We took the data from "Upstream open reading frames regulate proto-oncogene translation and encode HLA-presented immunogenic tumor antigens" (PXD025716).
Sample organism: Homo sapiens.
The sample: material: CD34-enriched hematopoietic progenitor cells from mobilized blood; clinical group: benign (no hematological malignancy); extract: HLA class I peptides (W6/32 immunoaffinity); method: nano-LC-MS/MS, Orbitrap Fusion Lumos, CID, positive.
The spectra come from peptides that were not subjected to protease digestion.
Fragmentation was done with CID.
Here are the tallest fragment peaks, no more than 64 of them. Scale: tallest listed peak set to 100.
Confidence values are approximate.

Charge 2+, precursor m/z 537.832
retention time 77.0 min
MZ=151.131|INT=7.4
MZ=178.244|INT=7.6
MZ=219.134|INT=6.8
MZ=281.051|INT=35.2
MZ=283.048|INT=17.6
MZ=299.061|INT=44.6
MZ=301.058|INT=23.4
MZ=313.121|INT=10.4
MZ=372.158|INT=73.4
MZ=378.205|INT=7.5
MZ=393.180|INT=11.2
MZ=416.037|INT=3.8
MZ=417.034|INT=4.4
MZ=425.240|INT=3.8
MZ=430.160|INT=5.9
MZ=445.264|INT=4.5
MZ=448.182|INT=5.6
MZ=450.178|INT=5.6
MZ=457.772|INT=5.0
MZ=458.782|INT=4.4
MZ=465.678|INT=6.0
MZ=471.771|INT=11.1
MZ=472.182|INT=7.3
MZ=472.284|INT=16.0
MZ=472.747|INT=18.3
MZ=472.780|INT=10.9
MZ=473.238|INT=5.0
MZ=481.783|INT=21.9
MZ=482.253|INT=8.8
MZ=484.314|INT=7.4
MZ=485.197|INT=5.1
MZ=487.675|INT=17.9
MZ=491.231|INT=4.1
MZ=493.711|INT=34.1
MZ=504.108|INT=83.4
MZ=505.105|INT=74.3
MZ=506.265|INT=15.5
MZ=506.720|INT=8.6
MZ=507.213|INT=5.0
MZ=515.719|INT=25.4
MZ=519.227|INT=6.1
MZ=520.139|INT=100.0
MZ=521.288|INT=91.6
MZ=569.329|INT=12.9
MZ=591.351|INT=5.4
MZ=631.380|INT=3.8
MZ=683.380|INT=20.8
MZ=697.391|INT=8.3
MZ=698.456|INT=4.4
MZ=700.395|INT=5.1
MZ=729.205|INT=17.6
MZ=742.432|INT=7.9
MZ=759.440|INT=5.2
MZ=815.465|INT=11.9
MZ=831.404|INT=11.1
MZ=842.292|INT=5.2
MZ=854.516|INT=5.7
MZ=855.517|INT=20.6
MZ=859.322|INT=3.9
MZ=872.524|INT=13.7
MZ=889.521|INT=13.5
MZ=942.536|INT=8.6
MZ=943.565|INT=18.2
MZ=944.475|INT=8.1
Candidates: {"KLLEFQLAL": "more likely than not, 75%", "another sequence or form": "less likely, 25%"}
Annotation: 943.565 = b8; 472.284 = b8++; 872.524 = b7; 815.465 = y7-H2O; 484.314 = b4; 854.516 = b7-H2O; 591.351 = y5; 759.440 = b6; 631.380 = b5